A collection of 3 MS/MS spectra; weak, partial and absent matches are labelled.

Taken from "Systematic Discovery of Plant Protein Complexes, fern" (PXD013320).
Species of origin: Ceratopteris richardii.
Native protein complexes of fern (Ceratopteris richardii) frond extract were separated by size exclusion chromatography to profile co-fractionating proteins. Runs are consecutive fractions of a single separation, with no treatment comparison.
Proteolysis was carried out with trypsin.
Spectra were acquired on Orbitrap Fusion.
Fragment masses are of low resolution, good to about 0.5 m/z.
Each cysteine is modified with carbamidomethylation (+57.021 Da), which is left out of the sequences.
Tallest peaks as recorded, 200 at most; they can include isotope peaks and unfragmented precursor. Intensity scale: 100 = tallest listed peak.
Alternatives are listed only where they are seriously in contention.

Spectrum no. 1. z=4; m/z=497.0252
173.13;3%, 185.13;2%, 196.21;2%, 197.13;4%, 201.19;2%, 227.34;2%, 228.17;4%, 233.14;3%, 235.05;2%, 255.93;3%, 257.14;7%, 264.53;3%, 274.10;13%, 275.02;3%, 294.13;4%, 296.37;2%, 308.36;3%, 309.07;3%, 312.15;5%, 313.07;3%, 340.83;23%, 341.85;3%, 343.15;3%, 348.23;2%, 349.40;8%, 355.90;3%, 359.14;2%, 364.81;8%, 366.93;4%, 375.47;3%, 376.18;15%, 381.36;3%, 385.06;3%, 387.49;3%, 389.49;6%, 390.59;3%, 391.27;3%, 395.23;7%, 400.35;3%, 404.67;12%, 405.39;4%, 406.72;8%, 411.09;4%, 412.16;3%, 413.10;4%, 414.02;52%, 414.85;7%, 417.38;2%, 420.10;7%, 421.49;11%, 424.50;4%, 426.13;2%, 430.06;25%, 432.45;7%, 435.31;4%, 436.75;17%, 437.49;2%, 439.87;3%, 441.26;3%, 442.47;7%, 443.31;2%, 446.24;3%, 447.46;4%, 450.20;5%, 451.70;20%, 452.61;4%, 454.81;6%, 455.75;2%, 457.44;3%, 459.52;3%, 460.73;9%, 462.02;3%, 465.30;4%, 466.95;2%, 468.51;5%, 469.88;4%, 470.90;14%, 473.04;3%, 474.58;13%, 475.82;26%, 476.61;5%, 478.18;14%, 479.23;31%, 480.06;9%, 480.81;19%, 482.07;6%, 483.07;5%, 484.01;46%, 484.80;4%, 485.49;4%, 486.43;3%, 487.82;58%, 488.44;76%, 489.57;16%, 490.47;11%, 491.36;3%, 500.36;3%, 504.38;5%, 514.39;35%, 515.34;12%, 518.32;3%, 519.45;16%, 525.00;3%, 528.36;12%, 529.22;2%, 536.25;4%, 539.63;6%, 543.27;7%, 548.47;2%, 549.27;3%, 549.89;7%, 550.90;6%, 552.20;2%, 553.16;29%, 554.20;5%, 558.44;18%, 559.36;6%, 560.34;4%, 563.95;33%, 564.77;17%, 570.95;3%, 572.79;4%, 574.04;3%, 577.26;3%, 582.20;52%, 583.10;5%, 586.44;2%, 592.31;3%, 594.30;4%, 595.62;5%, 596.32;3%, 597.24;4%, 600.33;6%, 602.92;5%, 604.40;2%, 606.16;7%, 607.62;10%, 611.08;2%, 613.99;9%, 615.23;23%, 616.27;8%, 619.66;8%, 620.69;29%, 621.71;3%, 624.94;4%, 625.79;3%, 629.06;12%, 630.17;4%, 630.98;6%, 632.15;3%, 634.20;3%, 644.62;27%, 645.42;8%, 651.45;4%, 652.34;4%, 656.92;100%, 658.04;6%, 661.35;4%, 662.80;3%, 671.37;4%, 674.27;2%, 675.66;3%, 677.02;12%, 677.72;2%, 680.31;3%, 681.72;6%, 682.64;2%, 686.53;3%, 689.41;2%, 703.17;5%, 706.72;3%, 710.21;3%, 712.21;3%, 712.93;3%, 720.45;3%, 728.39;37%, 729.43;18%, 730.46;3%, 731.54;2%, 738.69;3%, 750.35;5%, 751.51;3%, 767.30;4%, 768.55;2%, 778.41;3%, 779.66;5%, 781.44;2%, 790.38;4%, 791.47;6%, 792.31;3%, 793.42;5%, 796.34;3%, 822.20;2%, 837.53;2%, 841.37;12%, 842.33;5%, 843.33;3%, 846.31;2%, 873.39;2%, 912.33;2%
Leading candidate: QLSTMHPLHVLLSPHFK
Reliability: 99%
Peak assignments: 294.13: y2; 528.36: y4; 615.23: y5; 728.39: y6; 364.81: y6 2+; 841.37: y7; 470.90: y8 2+; 644.62: y11 2+; 475.82: y12 3+; 553.16: y14 3+; 582.20: y15 3+; 514.39: b9-H2O 2+; 563.95: b10-H2O 2+; 677.02: b12-H2O 2+; 349.40: b9 3+ or b6 2+; 430.06: b4 or y11 3+; 529.22: y4 isotope; 616.27: y5 isotope; 842.33: y7 isotope

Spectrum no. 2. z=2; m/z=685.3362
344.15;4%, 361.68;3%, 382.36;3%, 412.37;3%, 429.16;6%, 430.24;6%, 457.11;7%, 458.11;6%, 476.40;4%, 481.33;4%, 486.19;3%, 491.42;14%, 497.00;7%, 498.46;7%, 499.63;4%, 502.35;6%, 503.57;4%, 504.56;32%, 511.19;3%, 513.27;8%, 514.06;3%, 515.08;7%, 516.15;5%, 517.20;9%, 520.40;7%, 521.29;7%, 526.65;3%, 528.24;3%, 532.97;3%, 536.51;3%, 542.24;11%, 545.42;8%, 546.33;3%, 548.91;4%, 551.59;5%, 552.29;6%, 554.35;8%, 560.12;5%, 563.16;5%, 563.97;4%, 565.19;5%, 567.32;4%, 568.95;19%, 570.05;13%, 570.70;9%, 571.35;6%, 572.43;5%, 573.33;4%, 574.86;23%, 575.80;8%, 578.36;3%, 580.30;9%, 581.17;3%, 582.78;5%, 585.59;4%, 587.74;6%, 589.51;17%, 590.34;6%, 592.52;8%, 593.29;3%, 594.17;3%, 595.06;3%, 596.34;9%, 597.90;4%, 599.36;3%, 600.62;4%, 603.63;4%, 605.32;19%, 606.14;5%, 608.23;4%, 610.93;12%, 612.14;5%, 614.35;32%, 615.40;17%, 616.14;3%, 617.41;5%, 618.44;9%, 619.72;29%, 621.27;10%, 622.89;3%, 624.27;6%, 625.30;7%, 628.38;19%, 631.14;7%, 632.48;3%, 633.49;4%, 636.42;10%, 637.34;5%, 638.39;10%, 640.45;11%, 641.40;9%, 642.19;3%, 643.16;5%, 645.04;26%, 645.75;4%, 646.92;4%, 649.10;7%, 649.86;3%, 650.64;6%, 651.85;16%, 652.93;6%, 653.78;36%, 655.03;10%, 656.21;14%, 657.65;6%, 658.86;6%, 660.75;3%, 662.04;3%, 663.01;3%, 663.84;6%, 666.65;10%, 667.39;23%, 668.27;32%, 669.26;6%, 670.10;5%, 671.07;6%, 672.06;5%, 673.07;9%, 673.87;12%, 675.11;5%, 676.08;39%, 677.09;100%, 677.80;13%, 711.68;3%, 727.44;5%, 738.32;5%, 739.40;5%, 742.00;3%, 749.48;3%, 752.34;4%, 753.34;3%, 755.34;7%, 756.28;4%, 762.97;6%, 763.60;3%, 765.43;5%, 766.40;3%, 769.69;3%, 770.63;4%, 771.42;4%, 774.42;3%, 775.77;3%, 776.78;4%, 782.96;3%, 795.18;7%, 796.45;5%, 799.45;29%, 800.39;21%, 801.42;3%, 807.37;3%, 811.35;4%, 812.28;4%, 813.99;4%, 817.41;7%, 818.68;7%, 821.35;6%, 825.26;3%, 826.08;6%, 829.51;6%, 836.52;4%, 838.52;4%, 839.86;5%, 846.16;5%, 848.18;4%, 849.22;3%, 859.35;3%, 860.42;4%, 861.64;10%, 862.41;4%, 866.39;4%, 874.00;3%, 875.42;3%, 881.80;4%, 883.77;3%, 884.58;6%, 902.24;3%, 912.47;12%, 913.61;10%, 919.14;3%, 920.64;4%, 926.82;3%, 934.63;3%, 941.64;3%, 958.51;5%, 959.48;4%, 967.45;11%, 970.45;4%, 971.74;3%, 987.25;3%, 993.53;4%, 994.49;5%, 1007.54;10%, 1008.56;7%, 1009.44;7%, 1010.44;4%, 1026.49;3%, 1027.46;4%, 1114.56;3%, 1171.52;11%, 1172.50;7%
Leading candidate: unidentified

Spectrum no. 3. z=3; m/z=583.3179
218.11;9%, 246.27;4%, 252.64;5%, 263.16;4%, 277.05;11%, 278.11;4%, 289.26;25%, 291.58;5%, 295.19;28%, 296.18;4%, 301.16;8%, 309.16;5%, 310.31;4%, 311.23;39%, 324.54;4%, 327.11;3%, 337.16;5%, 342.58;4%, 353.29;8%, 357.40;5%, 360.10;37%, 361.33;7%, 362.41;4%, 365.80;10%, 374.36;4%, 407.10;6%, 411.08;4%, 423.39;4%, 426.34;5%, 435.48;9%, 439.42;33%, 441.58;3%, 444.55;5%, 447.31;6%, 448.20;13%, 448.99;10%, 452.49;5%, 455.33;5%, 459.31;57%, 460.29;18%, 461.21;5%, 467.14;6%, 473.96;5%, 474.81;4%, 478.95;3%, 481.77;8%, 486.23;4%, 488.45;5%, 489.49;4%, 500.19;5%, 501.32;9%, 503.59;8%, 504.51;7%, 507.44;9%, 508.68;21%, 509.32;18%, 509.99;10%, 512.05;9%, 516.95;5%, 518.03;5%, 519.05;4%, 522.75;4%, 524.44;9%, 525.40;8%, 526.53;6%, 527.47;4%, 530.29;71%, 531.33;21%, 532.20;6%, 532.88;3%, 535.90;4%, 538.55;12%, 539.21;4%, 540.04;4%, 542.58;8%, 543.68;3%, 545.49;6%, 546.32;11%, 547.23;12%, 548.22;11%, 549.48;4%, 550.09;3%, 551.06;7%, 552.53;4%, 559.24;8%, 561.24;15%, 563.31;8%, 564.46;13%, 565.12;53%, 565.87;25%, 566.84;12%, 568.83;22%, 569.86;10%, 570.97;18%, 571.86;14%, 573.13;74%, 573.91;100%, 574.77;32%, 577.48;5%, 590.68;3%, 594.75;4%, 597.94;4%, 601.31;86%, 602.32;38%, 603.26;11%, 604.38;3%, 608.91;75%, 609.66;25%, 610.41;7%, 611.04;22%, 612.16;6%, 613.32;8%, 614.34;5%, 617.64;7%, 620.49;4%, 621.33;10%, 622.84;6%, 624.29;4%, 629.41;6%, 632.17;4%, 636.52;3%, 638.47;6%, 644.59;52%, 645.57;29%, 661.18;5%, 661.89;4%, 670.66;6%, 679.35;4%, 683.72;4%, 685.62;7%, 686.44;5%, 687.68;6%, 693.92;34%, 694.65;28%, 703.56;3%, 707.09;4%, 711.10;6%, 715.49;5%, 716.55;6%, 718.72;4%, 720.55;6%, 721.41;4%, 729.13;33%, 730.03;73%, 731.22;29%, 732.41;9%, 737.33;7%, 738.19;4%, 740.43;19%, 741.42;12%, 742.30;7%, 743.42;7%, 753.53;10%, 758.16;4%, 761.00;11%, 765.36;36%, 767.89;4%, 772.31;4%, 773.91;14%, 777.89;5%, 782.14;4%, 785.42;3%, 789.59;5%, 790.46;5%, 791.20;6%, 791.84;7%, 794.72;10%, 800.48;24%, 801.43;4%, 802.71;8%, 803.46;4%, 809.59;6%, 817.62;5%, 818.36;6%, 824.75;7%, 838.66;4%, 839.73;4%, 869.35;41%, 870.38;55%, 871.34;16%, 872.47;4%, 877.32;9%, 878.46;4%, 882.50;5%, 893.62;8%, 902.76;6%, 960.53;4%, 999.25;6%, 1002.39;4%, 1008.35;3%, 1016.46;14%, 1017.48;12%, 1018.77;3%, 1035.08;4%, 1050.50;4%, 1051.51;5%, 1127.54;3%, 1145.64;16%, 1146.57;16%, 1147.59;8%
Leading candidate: no reliable match